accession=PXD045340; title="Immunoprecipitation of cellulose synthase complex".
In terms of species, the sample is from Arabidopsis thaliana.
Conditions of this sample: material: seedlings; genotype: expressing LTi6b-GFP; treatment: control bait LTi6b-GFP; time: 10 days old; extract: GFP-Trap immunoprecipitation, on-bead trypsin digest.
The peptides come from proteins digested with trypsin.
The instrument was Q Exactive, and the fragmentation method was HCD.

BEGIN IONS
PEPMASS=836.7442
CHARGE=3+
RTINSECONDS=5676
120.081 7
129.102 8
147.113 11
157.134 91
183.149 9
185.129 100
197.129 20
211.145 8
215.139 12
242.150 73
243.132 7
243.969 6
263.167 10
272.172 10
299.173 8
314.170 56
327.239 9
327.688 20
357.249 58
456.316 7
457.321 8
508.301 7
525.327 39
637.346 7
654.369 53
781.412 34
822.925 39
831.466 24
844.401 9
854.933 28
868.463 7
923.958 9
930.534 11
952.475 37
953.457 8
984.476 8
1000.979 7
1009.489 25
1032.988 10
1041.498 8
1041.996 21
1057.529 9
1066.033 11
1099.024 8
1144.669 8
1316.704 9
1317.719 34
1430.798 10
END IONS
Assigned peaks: {"272.17": "y2 +PR", "525.33": "y4 +PR", "263.17": "y4++", "654.37": "y5 +E", "327.69": "y5++", "868.46": "y7 +VD", "781.41": "y14++", "854.93": "y15++ +M(ox)", "984.48": "y18++ +GSD", "1041.50": "y19++ +N", "185.13": "b2 +AL", "314.17": "b3 +E", "508.30": "y4-NH3", "637.35": "y5-NH3", "822.93": "y15-CH4SO++", "952.48": "y18-CH4SO++", "1009.49": "y19-CH4SO++", "1032.99": "y19-NH3++", "157.13": "a2", "215.14": "internal LE-CO", "243.13": "internal LE", "120.08": "immonium F"}
Sequence: ALELNGSDM(ox)GGGFYLVVDEPRPR (0.90)
Mods: oxidation on M9; Molecular formula: C109H170N30O36S; Theoretical neutral mass: 2507.2115 Da; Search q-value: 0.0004; Observed mass: 2507.211 Da; Stretches of unproven order: A1-L2, G6-D8, G10-V16, V17-D18, P20-R21, P22-R23